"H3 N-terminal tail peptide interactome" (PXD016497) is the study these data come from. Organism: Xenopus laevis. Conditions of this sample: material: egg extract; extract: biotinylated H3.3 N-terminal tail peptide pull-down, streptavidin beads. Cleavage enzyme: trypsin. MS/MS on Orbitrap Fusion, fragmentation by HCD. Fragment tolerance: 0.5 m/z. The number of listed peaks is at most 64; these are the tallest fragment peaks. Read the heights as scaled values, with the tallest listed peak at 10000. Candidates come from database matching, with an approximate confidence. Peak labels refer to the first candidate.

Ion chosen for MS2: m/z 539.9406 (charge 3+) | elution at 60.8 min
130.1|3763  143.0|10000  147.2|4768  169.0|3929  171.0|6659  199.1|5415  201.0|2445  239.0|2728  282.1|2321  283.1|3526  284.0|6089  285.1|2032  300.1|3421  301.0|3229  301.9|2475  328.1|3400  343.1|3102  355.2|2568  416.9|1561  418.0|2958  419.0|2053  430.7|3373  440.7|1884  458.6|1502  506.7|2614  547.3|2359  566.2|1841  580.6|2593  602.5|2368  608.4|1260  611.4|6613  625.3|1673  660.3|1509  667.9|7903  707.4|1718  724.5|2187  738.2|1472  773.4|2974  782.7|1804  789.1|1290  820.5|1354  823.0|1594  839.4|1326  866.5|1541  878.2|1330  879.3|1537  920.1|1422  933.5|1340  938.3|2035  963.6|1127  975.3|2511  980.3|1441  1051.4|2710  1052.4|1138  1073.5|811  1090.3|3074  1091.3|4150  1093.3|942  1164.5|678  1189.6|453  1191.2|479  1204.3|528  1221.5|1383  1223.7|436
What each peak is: 147.2 (y1 +Q), 355.2 (y3 +AH), 773.4 (y6 +FRD), 975.3 (y8 +TT), 1090.3 (y9 +D), 1221.5 (y10 +M), 611.4 (y10++), 724.5 (y12++ +LL), 171.0 (b2 +GL), 1204.3 (y10-NH3), 625.3 (b6-H2O), 143.0 (a2), 284.0 (y2 or b3), 667.9 (y11++ or b12++)
Sequence: GLLLMDTTFRDAHQ - 99%
Mods: none; Monoisotopic mass: 1616.7981 Da; Explained intensity: 36%; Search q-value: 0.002; Peptide ends: one end was not made by the enzyme; Residues whose order the peaks leave open: G1-L2, F9-D11, A12-H13